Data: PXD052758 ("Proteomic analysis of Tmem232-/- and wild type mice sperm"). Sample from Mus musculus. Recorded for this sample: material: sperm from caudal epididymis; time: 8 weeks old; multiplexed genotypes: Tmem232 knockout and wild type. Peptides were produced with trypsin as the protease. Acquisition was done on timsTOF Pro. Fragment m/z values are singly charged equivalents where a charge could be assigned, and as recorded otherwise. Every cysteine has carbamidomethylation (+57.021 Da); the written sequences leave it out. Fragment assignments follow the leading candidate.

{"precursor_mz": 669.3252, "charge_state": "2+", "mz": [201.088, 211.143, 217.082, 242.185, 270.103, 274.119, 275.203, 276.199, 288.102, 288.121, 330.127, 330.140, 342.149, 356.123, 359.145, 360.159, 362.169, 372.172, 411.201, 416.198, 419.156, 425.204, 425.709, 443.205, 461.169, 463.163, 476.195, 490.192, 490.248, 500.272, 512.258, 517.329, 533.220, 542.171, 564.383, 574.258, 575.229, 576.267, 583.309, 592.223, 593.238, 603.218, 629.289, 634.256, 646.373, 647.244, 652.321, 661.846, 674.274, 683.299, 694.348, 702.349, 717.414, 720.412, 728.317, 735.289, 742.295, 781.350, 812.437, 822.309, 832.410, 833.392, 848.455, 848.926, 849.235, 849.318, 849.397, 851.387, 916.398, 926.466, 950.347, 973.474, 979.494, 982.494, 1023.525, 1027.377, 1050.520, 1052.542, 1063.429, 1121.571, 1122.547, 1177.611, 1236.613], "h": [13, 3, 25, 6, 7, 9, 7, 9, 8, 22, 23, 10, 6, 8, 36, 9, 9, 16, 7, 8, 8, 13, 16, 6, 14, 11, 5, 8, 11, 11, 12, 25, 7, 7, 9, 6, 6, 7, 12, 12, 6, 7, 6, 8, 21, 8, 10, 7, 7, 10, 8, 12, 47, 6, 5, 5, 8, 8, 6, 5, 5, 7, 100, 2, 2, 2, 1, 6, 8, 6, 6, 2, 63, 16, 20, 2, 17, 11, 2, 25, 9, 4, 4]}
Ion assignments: 275.203: y2+, 517.329: y4+, 646.373: y5+, 717.414: y6+, 848.455: y7+, 979.494: y8+, 490.248: y8++, 1050.520: y9+, 1121.571: y10+, 1236.613: y11+, 217.082: b2+, 288.121: b3+, 490.192: b5+, 950.347: b9+, 1063.429: b10+, 270.103: b3-H2O+, 603.218: b6-H2O+, 674.274: b7-H2O+, 201.088: internal AE, 242.185: internal LK, 274.119: internal AAM, 330.127: internal AEE, 372.172: internal EEL, 461.169: internal MAEE, 463.163: internal MMAE, 500.272: internal EELK
Interpretation: TDAAMMAEELKK
Estimated confidence: very high, 99%
Formula: C55H96N14O20S2
Explained intensity: 52%
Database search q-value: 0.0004
Termini: one end was not made by the enzyme